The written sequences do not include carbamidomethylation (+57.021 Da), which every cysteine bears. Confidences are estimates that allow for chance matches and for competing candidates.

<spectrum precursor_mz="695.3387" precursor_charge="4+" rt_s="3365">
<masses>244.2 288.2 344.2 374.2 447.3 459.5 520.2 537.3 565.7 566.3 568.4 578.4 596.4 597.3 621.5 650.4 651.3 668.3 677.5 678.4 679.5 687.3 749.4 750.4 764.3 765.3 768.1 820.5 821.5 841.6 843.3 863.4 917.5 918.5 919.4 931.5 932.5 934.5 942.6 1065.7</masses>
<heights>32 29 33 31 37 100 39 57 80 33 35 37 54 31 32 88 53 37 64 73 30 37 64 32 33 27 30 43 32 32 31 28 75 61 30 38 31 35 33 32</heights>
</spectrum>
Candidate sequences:
1. YDKIEDMAMM[Oxidation]THLHEPAVLYNLK, 65%
2. YDKIEDM[Oxidation]AMMTHLHEPAVLYNLK, 15%
3. YDKIEDMAM[Oxidation]MTHLHEPAVLYNLK, 15%
The site of the modification is ambiguous.
Measured neutral mass: 2777.326 Da
Fragment ions for the leading candidate: 374.2 is y3; 520.2 is b4; 537.3 is y4; 621.5 is b15+++; 650.4 is y5; 749.4 is y6; 750.4 is y6 iso1; 764.3 is b6; 768.1 is y13++; 820.5 is y7; 841.6 is y14++; 917.5 is y8; 931.5 is b15++; 942.6 is y16++; 1065.7 is y18++

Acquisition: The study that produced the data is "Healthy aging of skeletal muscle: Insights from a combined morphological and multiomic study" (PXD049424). The sample was sourced from Homo sapiens. The sample: material: skeletal muscle biopsy; clinical group: healthy (no neuromuscular disorder); extract: whole tissue protein lysate, tryptic digest. The proteins underwent trypsin digestion. The spectra come from Orbitrap Fusion Lumos, and fragmentation was by HCD. The fragment scans are low resolution (about ±0.5 m/z).